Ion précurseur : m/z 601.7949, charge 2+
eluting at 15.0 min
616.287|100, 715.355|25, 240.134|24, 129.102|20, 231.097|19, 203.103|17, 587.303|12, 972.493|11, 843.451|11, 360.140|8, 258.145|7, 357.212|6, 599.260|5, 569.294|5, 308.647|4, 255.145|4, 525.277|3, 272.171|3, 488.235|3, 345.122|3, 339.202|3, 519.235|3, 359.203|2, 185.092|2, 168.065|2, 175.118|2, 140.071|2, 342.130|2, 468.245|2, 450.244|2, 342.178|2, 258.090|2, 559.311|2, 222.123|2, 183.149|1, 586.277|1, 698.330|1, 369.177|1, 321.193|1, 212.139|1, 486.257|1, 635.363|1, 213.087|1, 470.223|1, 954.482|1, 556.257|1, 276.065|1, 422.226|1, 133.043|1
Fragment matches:
ion	m/z
C(cam) immonium	133.043
y1	175.118
internal SP	185.092
a2	203.103
b2-H2O	213.087
b2	231.097
internal EK-H2O	240.134
y2-NH3	255.145
internal PC(cam)	258.090
internal EK	258.145
y2	272.171
y5(2+)	308.647
internal EKV-H2O	339.202
b3-H2O	342.130
y3-NH3	342.178
internal PC(cam)S	345.122
internal EKV	357.212
y3	359.203
b3	360.140
y7(2+)	422.226
b4-H2O	470.223
internal EEKV	486.257
b4	488.235
y4	519.235
a5	559.311
b5-H2O	569.294
b5	587.303
y5-NH3	599.260
y5	616.287
y6-NH3	698.330
y6	715.355
y7	843.451
y8-H2O	954.482
y8	972.493
Best candidate: TEEKVPC(cam)SPR, 0.99
Mods: carbamidomethylation on C7 | Molecular formula: C49H83N15O18S

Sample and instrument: Conditions of this sample: run type: standard. Note that fragmentation was by HCD. The sample consists of synthetic peptides.